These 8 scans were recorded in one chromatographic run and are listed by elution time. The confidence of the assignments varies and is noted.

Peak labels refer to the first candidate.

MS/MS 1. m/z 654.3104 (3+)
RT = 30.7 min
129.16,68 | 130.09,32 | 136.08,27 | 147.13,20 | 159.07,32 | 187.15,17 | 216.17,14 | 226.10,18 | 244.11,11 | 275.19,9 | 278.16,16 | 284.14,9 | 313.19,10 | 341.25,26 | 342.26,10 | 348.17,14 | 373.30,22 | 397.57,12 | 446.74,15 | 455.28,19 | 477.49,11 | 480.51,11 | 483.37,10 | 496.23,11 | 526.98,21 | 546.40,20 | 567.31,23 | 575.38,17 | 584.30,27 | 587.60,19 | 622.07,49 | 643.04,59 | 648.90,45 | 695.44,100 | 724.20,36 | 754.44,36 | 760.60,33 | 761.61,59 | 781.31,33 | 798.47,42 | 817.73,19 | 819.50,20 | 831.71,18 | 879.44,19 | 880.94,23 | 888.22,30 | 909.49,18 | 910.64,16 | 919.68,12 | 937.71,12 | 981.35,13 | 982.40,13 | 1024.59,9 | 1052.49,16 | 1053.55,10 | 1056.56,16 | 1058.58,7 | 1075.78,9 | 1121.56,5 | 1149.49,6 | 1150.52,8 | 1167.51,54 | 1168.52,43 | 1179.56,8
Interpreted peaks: {"147.13": "y_1+ +K", "695.44": "y_6+", "909.49": "y_8+ +DV", "455.28": "y_8++", "1024.59": "y_9+ +D", "888.22": "y_15++", "1052.49": "b_8+", "526.98": "b_8++", "1167.51": "b_9+ +D", "584.30": "b_9++", "129.16": "y_1-H2O+", "284.14": "b_2-NH3+", "1149.49": "b_9-H2O+", "1150.52": "b_9-NH3+", "575.38": "b_9-H2O++", "136.08": "Y immonium", "159.07": "W immonium", "1053.55": "b_8+ isotope", "1168.52": "b_9+ isotope"}
Best candidate: WNTRESYDDVSSFRAK
Conf.: good
Runners-up: none
Formula: C85H125N25O29
Error: +1.0 ppm
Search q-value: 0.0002

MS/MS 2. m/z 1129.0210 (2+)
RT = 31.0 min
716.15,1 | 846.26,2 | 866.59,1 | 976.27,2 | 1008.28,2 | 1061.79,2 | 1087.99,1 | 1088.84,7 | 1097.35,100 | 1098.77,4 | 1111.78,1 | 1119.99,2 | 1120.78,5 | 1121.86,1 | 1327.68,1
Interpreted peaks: {"976.27": "b_16++"}
Best candidate: LEMEMEAARHEHQVM(+15.99)LMR
Conf.: tentative
Runners-up: LEMEMEAARHEHQVMLM(+15.99)R, speculative
Same sequence; the site is what is uncertain.

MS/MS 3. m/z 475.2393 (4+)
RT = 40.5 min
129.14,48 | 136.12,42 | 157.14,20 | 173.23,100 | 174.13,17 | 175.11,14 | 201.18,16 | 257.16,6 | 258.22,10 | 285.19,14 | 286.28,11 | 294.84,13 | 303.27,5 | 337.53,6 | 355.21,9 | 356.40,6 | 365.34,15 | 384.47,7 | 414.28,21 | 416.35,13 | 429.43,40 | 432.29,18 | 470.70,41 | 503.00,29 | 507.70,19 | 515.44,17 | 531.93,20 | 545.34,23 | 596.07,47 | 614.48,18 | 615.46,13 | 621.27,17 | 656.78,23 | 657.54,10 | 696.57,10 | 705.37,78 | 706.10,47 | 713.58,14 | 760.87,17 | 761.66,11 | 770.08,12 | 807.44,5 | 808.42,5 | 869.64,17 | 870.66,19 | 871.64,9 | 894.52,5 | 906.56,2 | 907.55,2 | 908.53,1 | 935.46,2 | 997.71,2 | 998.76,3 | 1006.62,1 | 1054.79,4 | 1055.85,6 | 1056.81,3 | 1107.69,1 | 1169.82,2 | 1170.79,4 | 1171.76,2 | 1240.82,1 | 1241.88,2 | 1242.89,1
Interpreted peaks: {"303.27": "y_2+ +RK", "294.84": "y_4++ +ER", "429.43": "y_7++ +PGD", "503.00": "y_8++ +F", "596.07": "y_10++ +GE", "807.44": "y_13++ +FLY", "285.19": "b_2+ +HF", "432.29": "b_3+ +F", "545.34": "b_4+ +L", "894.52": "b_7+ +YGE", "129.14": "y_1-H2O+", "414.28": "b_3-H2O+", "257.16": "a_2+", "470.70": "precursor-H2O++++", "136.12": "Y immonium"}
Best candidate: HFFLYGEFPGDERRK
Conf.: firm
Runners-up: none
Formula: C89H124N24O23
Error: +0.5 ppm
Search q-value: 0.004

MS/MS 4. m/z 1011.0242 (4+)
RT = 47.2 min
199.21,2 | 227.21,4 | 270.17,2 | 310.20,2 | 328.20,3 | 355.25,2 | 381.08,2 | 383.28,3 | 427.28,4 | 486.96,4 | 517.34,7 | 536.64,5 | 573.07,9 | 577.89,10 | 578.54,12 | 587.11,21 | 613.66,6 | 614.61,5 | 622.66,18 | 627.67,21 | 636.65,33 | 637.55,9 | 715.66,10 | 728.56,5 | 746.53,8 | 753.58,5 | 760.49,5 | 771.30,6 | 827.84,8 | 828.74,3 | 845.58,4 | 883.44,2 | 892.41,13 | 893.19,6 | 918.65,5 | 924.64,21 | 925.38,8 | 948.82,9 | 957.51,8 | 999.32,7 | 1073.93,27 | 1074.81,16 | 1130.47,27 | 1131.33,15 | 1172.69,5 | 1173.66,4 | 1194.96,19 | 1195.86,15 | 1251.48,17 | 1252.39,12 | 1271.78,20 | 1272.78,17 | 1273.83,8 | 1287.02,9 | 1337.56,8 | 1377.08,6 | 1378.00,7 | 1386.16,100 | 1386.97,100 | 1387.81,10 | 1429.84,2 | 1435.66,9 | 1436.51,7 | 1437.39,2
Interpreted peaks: {"760.49": "y_7+", "1429.84": "y_13+", "715.66": "y_13++", "1073.93": "y_20++", "1130.47": "y_21++ +L", "1194.96": "y_22++ +E", "1251.48": "y_23++ +L", "1287.02": "y_24++ +A", "1337.56": "y_25++ +T", "1386.16": "y_26++ +P", "1435.66": "y_27++ +V", "517.34": "b_5+", "746.53": "b_7+ +KT", "486.96": "b_9++ +PE", "1172.69": "b_11+ +TV", "587.11": "b_11++", "1271.78": "b_12+ +V", "636.65": "b_12++", "948.82": "b_18++", "227.21": "b_2-NH3+", "1173.66": "b_11+ isotope", "1272.78": "b_12+ isotope"}
Best candidate: SRSSVKTPETVVPTALELQPSTSTDRPVTSEPTSQATR
Conf.: good
Runners-up: none
Formula: C169H286N50O64
Error: +0.4 ppm
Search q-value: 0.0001

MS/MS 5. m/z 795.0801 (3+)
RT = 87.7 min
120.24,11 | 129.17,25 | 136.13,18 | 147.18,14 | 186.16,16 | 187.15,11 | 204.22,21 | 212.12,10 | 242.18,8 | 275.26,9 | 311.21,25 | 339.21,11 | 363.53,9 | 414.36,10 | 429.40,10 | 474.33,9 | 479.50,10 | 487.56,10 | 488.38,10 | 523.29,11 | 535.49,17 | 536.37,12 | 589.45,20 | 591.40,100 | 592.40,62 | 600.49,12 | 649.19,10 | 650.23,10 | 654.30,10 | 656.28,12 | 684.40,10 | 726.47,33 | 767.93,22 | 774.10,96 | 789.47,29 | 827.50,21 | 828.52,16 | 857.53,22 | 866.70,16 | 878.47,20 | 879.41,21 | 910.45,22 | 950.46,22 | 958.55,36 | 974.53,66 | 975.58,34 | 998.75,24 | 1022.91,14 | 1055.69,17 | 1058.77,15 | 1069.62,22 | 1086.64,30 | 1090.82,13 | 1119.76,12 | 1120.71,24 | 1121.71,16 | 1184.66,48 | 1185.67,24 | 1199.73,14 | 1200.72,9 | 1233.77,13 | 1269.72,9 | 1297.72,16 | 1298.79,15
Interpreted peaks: {"147.18": "y_1+ +K", "204.22": "y_2+ +G", "275.26": "y_3+ +A", "589.45": "y_6+ +SNL", "726.47": "y_7+ +H", "857.53": "y_8+ +M", "958.55": "y_9+ +T", "1086.64": "y_10+ +Q", "1199.73": "y_11+ +I", "600.49": "y_11++", "827.50": "b_7+", "414.36": "b_7++", "974.53": "b_8+ +F", "1184.66": "b_10+ +PL", "1297.72": "b_11+ +I", "998.75": "b_17++", "1090.82": "b_19++ +LA", "129.17": "y_1-H2O+", "186.16": "y_2-H2O+", "1069.62": "y_10-NH3+", "591.40": "y_11-H2O++", "242.18": "b_2-NH3+", "429.40": "y_8++ or b_4+", "789.47": "precursor-H2O+++", "120.24": "F immonium", "975.58": "b_8+ isotope", "1185.67": "b_10+ isotope", "1200.72": "y_11+ isotope", "1298.79": "b_11+ isotope"}
Best candidate: (-17.03)-QM(+15.99)LGERLFPLIQTMHSNLAGK
Conf.: firm
Runners-up: none
Formula: C105H171N29O30S2
Error: -0.1 ppm
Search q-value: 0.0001

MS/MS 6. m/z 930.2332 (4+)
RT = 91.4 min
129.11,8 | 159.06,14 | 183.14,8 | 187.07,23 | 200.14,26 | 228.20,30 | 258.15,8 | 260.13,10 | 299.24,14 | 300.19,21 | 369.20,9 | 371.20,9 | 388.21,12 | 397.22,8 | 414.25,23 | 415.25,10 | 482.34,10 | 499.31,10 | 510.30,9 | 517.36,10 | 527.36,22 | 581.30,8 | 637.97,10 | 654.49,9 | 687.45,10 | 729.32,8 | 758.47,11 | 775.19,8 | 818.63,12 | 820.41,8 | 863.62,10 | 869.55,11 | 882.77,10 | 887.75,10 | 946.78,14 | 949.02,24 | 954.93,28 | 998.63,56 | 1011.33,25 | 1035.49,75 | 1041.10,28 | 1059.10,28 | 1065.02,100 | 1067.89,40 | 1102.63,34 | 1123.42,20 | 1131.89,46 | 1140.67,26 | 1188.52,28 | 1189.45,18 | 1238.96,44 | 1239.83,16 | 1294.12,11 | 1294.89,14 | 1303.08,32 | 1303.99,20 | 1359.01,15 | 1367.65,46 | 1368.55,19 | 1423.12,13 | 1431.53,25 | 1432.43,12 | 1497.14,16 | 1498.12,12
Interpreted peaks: {"260.13": "y_2+ +LK", "388.21": "y_3+ +Q", "517.36": "y_4+ +E", "687.45": "y_6+ +AV", "758.47": "y_7+ +A", "887.75": "y_8+ +E", "654.49": "y_11++ +KEY", "775.19": "y_13++ +KL", "818.63": "y_14++ +S", "882.77": "y_15++ +Q", "946.78": "y_16++ +Q", "1067.89": "y_18++ +LE", "1131.89": "y_19++ +Q", "1188.52": "y_20++ +L", "1238.96": "y_21++ +T", "1303.08": "y_22++ +Q", "1367.65": "y_23++ +E", "1431.53": "y_24++ +Q", "954.93": "y_24+++", "1497.14": "y_25++ +M", "998.63": "y_25+++", "1041.10": "y_26+++ +Q", "1065.02": "y_27+++ +A", "1102.63": "y_28+++ +L", "187.07": "b_2+ +DA", "300.19": "b_3+ +L", "414.25": "b_4+ +N", "527.36": "b_5+ +L", "729.32": "b_13++", "129.11": "y_1-H2O+", "869.55": "y_8-H2O+", "397.22": "b_4-NH3+", "510.30": "b_5-NH3+", "581.30": "b_6-NH3+", "159.06": "a_2+", "499.31": "y_4-H2O+ or a_5+", "1011.33": "y_17++ or b_26+++", "1140.67": "b_20-H2O++ or y_29+++"}
Best candidate: DALNLAQMQEQTLQLEQQSKLKEYEAAVEQLK
Conf.: firm
Runners-up: none
Formula: C160H265N43O56S
Error: +2.8 ppm
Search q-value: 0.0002

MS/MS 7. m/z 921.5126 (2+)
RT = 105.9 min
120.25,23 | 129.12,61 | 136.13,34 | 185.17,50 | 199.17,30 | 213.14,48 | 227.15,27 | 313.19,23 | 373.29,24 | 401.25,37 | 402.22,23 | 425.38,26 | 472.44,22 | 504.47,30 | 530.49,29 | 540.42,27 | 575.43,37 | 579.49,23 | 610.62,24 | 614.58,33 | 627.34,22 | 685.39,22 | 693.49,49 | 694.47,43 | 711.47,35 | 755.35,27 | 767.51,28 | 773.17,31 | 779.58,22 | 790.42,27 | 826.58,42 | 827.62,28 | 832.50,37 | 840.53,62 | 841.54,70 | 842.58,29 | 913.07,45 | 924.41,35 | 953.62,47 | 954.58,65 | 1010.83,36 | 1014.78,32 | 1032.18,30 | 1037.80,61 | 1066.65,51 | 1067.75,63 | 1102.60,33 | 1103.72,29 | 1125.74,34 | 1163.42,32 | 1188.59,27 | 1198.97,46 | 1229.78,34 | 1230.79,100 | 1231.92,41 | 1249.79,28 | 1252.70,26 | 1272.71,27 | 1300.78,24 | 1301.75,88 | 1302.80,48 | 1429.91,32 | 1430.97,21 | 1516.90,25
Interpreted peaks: {"401.25": "y_3+ +RIL", "530.49": "y_4+ +E", "693.49": "y_5+ +Y", "840.53": "y_6+ +F", "953.62": "y_7+ +L", "1066.65": "y_8+ +L", "1229.78": "y_9+ +Y", "1300.78": "y_10+ +A", "213.14": "b_2+ +VL", "227.15": "y_2-H2O+", "185.17": "a_2+", "120.25": "F immonium", "136.13": "Y immonium"}
Best candidate: VLNSQAYLLFYERIL
Conf.: firm
Runners-up: none
Formula: C88H136N20O23
Error: +1.0 ppm
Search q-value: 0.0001

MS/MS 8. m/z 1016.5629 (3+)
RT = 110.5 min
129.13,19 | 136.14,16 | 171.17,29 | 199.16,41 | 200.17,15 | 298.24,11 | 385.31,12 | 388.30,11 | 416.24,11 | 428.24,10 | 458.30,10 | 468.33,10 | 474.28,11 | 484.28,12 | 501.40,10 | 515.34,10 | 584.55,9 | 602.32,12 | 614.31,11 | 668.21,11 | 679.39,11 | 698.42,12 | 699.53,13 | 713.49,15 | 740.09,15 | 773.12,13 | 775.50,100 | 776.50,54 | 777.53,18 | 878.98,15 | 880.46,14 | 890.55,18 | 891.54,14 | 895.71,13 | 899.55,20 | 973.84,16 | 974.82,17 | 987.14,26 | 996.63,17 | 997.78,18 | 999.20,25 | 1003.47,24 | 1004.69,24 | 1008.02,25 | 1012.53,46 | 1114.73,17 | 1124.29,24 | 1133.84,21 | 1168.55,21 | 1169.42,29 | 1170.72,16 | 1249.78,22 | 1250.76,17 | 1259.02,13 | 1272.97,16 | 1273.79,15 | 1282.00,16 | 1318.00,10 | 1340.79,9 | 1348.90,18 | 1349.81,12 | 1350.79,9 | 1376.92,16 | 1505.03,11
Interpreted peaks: {"474.28": "y_4+", "775.50": "y_7+ +PGF", "388.30": "y_7++", "890.55": "y_8+ +D", "1003.47": "y_9+ +I", "1249.78": "y_11+ +FV", "1348.90": "y_12+ +V", "1505.03": "y_14+ +GV", "1168.55": "y_22++", "1282.00": "y_24++ +NI", "199.16": "b_2+ +VV", "298.24": "b_3+ +V", "385.31": "b_4+ +S", "713.49": "b_7+ +TNI", "129.13": "y_1-H2O+", "468.33": "b_5-H2O+", "996.63": "b_10-H2O+", "171.17": "a_2+", "776.50": "y_7+ isotope", "1250.76": "y_11+ isotope", "1349.81": "y_12+ isotope"}
Best candidate: VVVSTNIAETSLTIDGVVFVIDPGFAKQK
Conf.: good
Runners-up: none
Formula: C139H227N33O43
Error: +2.6 ppm
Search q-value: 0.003

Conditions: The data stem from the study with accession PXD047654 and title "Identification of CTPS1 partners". The biological material was derived from Homo sapiens. GFP-Trap agarose pull-down from NP-40 lysates, on-bead trypsin/LysC digestion, C18 StageTip desalting; nanoLC C18 (50 cm) 100 min gradient, Orbitrap Fusion, HCD with ion trap MS2, Sequest HT search. The sample: strain: HEK293T; material: cells; extract: GFP-Trap immunoprecipitate, on-bead tryptic digest. Digested with trypsin. These are HCD spectra acquired on Orbitrap Fusion. Expect fragment mass errors of up to 0.5 m/z.